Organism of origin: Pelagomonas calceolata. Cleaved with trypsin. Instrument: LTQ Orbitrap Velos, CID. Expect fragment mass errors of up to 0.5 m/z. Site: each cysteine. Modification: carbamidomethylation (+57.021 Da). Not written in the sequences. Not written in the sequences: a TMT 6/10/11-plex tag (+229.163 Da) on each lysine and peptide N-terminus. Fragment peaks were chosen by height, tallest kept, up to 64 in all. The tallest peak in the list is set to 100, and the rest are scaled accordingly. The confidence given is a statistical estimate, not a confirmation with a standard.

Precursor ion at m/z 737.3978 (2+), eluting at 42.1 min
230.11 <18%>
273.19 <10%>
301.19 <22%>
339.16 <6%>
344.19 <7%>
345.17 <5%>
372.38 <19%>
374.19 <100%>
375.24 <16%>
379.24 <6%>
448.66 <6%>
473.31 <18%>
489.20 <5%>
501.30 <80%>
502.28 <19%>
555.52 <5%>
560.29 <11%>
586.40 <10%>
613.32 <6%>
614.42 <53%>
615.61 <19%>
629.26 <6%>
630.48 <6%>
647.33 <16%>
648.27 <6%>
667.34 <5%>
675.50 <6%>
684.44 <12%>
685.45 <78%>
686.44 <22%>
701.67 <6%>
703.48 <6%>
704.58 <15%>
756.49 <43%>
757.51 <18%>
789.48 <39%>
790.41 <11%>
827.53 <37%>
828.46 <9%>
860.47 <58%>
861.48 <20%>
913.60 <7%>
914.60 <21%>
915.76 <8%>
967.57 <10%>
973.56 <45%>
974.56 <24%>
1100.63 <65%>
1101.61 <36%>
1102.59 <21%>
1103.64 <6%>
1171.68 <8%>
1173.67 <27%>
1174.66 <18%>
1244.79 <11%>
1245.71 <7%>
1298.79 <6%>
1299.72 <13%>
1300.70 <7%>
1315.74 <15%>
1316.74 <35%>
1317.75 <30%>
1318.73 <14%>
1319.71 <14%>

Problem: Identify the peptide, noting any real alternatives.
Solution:
* AAELAAASADAQR (secure)

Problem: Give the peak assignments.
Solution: 374.19: y3, 489.20: y4, 560.29: y5, 647.33: y6, 789.48: y8, 860.47: y9, 973.56: y10, 1102.59: y11, 1173.67: y12, 301.19: b1, 372.38: b2, 501.30: b3, 614.42: b4, 685.45: b5, 756.49: b6, 827.53: b7, 914.60: b8, 1100.63: b10, 1171.68: b11, 1299.72: b12, 629.26: y6-H2O, 630.48: y6-NH3, 667.34: b5-H2O, 967.57: b9-H2O, 273.19: a1, 344.19: a2, 473.31: a3, 586.40: a4, 375.24: y3 13C, 502.28: b3 13C, 615.61: b4 13C, 648.27: y6 13C, 686.44: b5 13C, 757.51: b6 13C, 790.41: y8 13C, 828.46: b7 13C, 861.48: y9 13C, 915.76: b8 13C, 974.56: y10 13C, 1101.61: b10 13C, 1103.64: y11 13C, 1174.66: y12 13C, 1300.70: b12 13C

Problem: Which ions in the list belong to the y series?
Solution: y3, y4, y5, y6, y8, y9, y10, y11 and y12.

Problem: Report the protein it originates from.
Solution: NUA/TPR/MLP1-2-like domain-containing protein (PECAL_3P24240, A0A8J2SI50), residues 92 to 104 (not unique: other genes encoding it, 1).

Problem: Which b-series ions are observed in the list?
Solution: b1, b2, b3, b4, b5, b6, b7, b8, b10, b11 and b12.

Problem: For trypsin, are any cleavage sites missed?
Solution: No missed sites.